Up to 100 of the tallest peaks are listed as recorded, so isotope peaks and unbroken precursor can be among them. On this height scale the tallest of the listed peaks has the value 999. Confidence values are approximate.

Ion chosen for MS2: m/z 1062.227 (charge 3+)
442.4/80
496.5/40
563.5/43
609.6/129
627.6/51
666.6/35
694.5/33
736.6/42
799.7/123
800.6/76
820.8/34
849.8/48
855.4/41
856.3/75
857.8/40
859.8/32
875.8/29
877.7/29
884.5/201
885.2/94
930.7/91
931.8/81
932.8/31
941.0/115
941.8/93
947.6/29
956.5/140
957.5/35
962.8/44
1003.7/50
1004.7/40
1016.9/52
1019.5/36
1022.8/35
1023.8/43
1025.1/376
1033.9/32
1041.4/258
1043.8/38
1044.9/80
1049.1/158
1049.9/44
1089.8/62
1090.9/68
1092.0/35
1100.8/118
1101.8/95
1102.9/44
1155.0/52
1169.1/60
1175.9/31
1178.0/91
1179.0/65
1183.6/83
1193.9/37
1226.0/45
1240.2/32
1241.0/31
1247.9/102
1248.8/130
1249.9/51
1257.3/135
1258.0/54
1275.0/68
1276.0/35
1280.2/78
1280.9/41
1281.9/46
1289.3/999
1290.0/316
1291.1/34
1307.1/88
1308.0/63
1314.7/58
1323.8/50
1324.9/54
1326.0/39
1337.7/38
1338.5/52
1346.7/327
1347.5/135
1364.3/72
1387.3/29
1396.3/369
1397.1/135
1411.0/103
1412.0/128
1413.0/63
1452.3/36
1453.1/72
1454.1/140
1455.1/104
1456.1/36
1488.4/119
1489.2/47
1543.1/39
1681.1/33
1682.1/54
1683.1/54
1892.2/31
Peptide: IPAIVDPNGPDGKPM[Oxidation]NVFESGAILLYLAEK [0.98]
Elemental formula: C145H230N34O44S
Calculated monoisotopic mass: 3183.6526 Da
Peak labels:
609.6 b6
1411.0 b27-H2O++
1183.6 y22++
1452.3 y27++
1240.2 y23++

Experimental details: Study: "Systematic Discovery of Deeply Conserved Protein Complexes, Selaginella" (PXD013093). The sample was obtained from Selaginella moellendorffii. The digest was prepared with trypsin. Tandem mass spectra were obtained on Orbitrap Fusion Lumos. Expect fragment mass errors of up to 0.5 m/z.